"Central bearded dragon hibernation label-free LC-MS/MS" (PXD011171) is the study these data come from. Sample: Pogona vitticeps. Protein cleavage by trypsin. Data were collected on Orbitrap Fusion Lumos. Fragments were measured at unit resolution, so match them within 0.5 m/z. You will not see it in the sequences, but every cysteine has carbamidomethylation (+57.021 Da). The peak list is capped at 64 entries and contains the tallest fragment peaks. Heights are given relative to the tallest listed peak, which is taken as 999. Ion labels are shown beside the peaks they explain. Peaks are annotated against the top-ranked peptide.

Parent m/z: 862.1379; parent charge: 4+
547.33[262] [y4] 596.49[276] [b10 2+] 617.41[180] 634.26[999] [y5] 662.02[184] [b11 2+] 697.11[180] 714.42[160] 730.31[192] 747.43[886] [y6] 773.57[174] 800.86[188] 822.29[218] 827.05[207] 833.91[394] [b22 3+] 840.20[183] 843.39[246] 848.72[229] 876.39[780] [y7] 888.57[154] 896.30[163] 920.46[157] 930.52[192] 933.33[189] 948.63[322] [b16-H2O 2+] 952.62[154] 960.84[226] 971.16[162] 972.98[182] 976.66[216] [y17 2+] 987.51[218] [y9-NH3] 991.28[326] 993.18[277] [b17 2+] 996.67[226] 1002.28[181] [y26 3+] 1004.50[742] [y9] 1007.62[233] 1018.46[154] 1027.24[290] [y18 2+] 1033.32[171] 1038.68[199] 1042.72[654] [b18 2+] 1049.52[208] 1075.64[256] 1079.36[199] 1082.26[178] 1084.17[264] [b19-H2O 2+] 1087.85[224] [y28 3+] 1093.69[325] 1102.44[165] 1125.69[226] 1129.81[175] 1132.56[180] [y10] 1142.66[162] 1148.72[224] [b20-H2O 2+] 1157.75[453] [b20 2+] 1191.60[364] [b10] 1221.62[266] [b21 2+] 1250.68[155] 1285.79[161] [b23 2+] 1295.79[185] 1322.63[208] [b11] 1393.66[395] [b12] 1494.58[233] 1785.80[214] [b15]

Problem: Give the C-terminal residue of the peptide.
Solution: R (arginine).

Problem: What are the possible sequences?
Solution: {"LAEQAERYDDMATCMKAVTEQGAELSNEER": "high, 99%"}

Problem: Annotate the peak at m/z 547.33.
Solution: m/z 547.33: y4, the last 4 residues (NEER), charge 1+.

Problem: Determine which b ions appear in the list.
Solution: b10, b11, b12, b15, b17, b18, b20, b21, b22 and b23.

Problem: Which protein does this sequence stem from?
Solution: 14-3-3 protein theta (YWHAQ, A0ABM5GIT4), residues 12 to 41.

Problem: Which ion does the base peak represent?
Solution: m/z 634.26 is labelled y5, which refers to the last 5 residues (SNEER), charge 1+.